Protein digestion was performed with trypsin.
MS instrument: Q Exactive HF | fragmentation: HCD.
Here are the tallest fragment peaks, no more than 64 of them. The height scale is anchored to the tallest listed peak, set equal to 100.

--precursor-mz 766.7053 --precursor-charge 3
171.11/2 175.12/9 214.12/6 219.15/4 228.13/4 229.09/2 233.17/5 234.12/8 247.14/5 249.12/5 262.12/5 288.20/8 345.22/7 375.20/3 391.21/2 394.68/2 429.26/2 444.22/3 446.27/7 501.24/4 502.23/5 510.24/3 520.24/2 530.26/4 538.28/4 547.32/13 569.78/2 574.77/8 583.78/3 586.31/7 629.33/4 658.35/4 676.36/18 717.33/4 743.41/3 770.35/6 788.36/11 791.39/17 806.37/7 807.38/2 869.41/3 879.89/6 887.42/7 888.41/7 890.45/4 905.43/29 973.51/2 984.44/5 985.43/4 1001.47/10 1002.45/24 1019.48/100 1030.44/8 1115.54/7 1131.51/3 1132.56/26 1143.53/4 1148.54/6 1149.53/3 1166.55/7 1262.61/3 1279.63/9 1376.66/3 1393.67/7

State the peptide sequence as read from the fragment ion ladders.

Precursor m/z = 766.7053, charge = 3+, neutral mass = 2297.094 Da.

y series read C-terminus first; origin at water plus a proton (19.018):
y1 175.12: +156.10 = R
y2 288.20: +113.08 = L/I
y3 345.22: +57.02 = G
y4 446.27: +101.05 = T
y5 547.32: +101.05 = T
y6 676.36: +129.04 = E
y7 791.39: +115.03 = D
y(n) 1132.56: +341.17 = residues left unassigned
Step from the final y ion to the whole peptide (MH+): 1165.54 = residues left unassigned

b ions: N-terminus first, starting mass one proton (1.007):
b(n) 520.24: +519.23 = residues left unassigned
b(n) 806.37: +286.13 = residues left unassigned
b(n) 905.43: +99.06 = V
b(n) 1019.48: +114.05 = N
b(n) 1166.55: +147.07 = F
b(n) 1279.63: +113.08 = L/I
b(n) 1393.67: +114.04 = N

From b 1393.67, y 791.39 and the neutral mass: 114.05 = N

Partial sequence: (519.23 Da)(286.13 Da)VNFLNNDETTGLR. Any L could be I.

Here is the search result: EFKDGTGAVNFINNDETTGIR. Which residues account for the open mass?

519.23 = EFKD (calculated 519.233)
286.13 = GTGA (calculated 286.128)
The peptide's calculated mass is 2297.092 Da.

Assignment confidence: 99%
Peak assignments:
* 1019.48 = b10
* 905.43 = b9
* 1132.56 = y10
* 1002.45 = b10-NH3
* 676.36 = y6
* 791.39 = y7
* 547.32 = y5
* 788.36 = b8-H2O
* 1001.47 = b10-H2O
* 175.12 = y1
* 1279.63 = b12
* 288.20 = y2
* 234.12 = internal NF-CO
* 574.77 = b11-H2O^2+
* 1166.55 = b11
* 1393.67 = b13
* 806.37 = b8
* 345.22 = y3
* 888.41 = b9-NH3
* 1115.54 = y10-NH3
* 446.27 = y4
* 887.42 = b9-H2O
* 214.12 = internal VN
* 1148.54 = b11-H2O
* 249.12 = a2
* 262.12 = internal NF
* 502.23 = b4-H2O
* 228.13 = internal IN
* 501.24 = b10-H2O^2+
* 658.35 = y6-H2O
* 717.33 = b7-H2O
* 1149.53 = b11-NH3
* 583.78 = b11^2+
* 1376.66 = b13-NH3
* 375.20 = internal NFI
* 510.24 = b10^2+
* 444.22 = b9-H2O^2+
* 1262.61 = b12-NH3
* 520.24 = b4
* 394.68 = b8-H2O^2+
* 171.11 = internal AV
* 229.09 = internal NN